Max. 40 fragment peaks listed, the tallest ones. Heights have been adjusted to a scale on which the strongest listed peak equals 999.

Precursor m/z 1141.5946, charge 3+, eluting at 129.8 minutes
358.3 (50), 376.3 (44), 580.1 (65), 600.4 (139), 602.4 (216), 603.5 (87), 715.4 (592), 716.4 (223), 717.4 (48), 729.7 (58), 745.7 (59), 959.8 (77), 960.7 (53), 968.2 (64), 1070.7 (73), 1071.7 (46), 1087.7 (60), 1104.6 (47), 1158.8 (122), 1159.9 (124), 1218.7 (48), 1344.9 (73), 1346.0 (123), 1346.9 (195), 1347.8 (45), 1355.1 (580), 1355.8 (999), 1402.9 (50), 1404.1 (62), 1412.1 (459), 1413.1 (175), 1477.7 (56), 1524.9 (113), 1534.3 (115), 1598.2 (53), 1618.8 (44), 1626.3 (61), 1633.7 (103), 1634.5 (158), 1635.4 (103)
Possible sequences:
- [TMT6plex]-QLEDPNGSFSNAEMSELSVAQK[TMT6plex]PEK[TMT6plex] [high]
Calculated monoisotopic mass: 3421.7644 Da; Share of listed intensity explained: 55%; Bond coverage: 12 of 24; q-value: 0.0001; Source protein: Zinc finger CCCH domain-containing protein 14 (ZC3H14, Q6PJT7); Position in protein: 572-596; Taxon: Homo sapiens; Neutral mass: 3421.762 Da; Order not fixed by the main ion series: L2-E3, P5-A12, M14-E16, S18-V19, P23-E24
Annotation:
358.3 50 b1
376.3 44 y1
580.1 65 y6²⁺
600.4 139 b3
602.4 216 y3
603.5 87 y3 M+1
715.4 592 b4
716.4 223 b4 M+1
717.4 48 ?
729.7 58 y9²⁺
745.7 59 b12²⁺
959.8 77 y4
960.7 53 y4 M+1
968.2 64 ?
1070.7 73 ?
1071.7 46 ?
1087.7 60 y5
1104.6 47 ?
1158.8 122 y6
1159.9 124 b20-H2O²⁺
1218.7 48 ?
1344.9 73 y8
1346.0 123 y21-H2O²⁺
1346.9 195 ?
1347.8 45 ?
1355.1 580 y21²⁺
1355.8 999 ?
1402.9 50 ?
1404.1 62 ?
1412.1 459 y22²⁺
1413.1 175 ?
1477.7 56 ?
1524.9 113 ?
1534.3 115 ?
1598.2 53 ?
1618.8 44 b13
1626.3 61 ?
1633.7 103 ?
1634.5 158 ?
1635.4 103 ?

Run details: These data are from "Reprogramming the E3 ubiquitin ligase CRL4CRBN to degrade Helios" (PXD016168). Taxonomy: Homo sapiens. Sample conditions: run type: fraction series; strain: Jurkat; material: cells; health: T-cell acute lymphoblastic leukemia cell line; time: 4 hours; tmt channels: vehicle (DMSO) x3, ALV1 1 µM, ALV2 1 µM; fraction: 11. Protein digestion was performed with trypsin. Instrument = Orbitrap Fusion Lumos; fragmentation = CID. Expect fragment mass errors of up to 0.5 m/z.